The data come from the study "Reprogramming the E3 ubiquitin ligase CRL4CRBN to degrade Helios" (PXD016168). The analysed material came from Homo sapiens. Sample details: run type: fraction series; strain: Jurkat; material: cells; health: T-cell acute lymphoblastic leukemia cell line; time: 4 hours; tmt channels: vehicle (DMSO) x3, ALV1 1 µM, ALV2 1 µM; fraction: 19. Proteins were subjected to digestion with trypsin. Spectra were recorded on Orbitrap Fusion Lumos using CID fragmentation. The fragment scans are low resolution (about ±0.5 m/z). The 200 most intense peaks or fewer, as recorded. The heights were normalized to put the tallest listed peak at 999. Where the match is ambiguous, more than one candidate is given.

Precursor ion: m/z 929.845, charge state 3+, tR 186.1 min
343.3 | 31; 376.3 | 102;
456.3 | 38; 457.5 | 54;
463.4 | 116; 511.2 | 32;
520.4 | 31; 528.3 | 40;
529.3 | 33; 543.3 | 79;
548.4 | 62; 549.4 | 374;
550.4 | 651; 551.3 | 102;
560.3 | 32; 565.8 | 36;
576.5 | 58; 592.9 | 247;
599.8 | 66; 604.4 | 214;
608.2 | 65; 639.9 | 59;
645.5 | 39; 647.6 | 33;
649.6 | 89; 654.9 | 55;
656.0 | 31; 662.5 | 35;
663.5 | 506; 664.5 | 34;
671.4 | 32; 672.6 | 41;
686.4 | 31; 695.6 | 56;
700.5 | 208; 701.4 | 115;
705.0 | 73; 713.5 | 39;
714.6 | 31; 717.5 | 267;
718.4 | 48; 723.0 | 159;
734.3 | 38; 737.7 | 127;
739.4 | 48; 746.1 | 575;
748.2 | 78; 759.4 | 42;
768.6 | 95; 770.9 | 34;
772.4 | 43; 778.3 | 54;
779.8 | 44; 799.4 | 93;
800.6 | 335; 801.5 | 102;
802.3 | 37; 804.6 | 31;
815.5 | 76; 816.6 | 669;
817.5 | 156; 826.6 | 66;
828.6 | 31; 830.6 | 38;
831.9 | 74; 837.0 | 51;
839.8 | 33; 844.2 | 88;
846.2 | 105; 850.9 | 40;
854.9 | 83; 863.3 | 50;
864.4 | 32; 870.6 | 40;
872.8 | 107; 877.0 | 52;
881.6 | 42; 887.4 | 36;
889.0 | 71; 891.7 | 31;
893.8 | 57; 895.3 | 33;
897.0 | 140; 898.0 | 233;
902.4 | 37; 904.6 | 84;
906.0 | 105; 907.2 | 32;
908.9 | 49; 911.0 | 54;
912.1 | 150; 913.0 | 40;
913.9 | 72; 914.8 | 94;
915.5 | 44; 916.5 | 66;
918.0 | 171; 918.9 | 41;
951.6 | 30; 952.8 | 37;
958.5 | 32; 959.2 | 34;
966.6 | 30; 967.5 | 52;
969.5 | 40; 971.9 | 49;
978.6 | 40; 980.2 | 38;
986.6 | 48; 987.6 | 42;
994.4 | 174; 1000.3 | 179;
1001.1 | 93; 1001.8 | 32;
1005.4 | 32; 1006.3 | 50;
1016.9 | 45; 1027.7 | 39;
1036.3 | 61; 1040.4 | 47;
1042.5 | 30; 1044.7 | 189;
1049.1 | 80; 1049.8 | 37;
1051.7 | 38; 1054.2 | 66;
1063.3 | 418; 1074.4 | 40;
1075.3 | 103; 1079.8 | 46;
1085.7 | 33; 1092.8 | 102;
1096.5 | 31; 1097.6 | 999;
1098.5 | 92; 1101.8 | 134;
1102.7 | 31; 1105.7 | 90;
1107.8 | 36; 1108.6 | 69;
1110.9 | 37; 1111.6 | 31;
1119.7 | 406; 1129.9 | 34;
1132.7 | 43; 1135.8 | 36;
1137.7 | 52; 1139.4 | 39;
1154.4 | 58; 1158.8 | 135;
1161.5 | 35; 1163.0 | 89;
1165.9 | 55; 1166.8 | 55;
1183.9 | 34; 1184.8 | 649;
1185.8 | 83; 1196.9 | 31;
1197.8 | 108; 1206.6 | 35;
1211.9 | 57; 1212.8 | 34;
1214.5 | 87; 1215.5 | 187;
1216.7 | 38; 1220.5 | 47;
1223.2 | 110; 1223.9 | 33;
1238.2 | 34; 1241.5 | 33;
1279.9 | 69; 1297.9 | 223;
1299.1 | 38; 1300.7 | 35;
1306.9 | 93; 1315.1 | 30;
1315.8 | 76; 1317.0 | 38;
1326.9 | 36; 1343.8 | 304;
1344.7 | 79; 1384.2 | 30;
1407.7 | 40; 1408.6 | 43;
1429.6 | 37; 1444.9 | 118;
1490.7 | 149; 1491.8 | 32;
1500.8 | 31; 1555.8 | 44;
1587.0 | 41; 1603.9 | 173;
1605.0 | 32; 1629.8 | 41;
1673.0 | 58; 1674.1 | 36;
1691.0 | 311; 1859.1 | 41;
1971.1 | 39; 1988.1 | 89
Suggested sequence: [TMT6plex]-INFLVNNGGGQFLSPAEHISSK[TMT6plex]
Match confidence: 99%
PTMs: a TMT 6/10/11-plex tag on the N-terminus and a TMT 6/10/11-plex tag on K22
Molecular formula: C120[13C]8H201N31[15N]2O36
Bond coverage: 17 of 21
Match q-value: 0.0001
From protein: Peroxisomal trans-2-enoyl-CoA reductase (PECR, Q9BY49)
Location: 101-122
Organism: Homo sapiens
Stretches of unproven order: N2-F3, G10-Q11, P15-A16
Assigned peaks: 376.3 y1 +K[TMT6plex]; 463.4 y2 +S; 550.4 y3 +S; 663.5 y4 +I; 800.6 y5 +H; 1097.6 y8 +PAE; 549.4 y8(2+); 1184.8 y9 +S; 592.9 y9(2+); 1297.9 y10 +L; 649.6 y10(2+); 1444.9 y11 +F; 723.0 y11(2+); 844.2 y14(2+) +GGQ; 872.8 y15(2+) +G; 1092.8 y19(2+); 1223.2 y21(2+) +NF; 343.3 b1 +[TMT6plex]-I; 604.4 b3 +NF; 717.5 b4 +L; 816.6 b5 +V; 1044.7 b7 +NN; 1101.8 b8 +G; 1158.8 b9 +G; 1343.8 b11 +GQ; 746.1 b12(2+) +F; 1603.9 b13 +L; 1691.0 b14 +S; 846.2 b14(2+); 1859.1 b16 +PA; 1988.1 b17 +E; 1063.3 b18(2+) +H; 1119.7 b19(2+) +I; 1163.0 b20(2+) +S; 645.5 y4-18; 700.5 b4-17; 576.5 a3; 1197.8 b21-18(2+) or b10-18; 551.3 y3 M+1; 664.5 y4 M+1; 701.4 b4-17 M+1; 718.4 b4 M+1; 801.5 y5 M+1; 817.5 b5 M+1; 1098.5 y8 M+1; 1102.7 b8 M+1; 1185.8 y9 M+1; 1344.7 b11 M+1; 1605.0 b13 M+1